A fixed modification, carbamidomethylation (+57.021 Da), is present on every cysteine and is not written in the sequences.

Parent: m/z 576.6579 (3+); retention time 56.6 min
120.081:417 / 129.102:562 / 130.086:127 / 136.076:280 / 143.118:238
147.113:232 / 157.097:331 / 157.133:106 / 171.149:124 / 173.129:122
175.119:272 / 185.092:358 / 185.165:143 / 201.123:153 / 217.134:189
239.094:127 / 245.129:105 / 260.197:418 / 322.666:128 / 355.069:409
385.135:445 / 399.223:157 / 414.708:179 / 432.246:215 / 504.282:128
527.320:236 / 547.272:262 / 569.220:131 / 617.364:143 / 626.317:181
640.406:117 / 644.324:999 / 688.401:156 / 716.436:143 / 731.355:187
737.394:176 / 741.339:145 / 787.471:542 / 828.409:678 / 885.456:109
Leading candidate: FLKDIVAIPSPN[Deamidated]GDIK
Confidence: firm
Other candidates: none
Backbone bonds with an ion: 11 of 15 | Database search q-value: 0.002
Peak identities: 120.081 -> imm. F; 129.102 -> y1-H2O; 130.086 -> y1-NH3; 147.113 -> y1; 157.097 -> int. PS-CO; 185.092 -> int. PS; 260.197 -> y2; 322.666 -> y6^2; 385.135 -> int. PN[Deamidated]GD; 399.223 -> int. DIVA; 414.708 -> y8^2; 432.246 -> y4; 504.282 -> b4; 547.272 -> y5; 569.220 -> int. PSPN[Deamidated]GD; 617.364 -> b5; 626.317 -> y6-H2O; 644.324 -> y6; 716.436 -> b6; 731.355 -> y7; 787.471 -> b7; 828.409 -> y8

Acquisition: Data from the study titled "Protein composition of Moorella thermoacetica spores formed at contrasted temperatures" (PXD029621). The analysed material came from Moorella thermoacetica ATCC 39073. Sample details: strain: ATCC 39073; material: spores; treatment: sporulation at 55 °C; medium: meat liver agar; extract: total spore protein extract. Digestion enzyme: trypsin. The fragmentation method was HCD, and the measurements were made on Exactive Plus.